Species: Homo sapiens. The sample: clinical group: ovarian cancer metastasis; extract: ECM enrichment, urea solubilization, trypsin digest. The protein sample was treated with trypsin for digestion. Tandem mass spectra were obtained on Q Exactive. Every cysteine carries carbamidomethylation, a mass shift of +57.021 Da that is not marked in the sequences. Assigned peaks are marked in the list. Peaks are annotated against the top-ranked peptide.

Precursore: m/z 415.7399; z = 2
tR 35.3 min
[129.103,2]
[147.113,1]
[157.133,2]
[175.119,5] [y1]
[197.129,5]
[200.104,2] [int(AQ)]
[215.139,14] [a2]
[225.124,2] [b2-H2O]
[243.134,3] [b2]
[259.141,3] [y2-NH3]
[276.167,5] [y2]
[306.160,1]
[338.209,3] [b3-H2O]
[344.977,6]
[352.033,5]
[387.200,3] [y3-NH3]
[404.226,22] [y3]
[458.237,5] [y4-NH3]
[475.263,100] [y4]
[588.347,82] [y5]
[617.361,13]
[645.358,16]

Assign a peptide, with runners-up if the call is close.
ELIAQTR, 98%

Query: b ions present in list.
b2.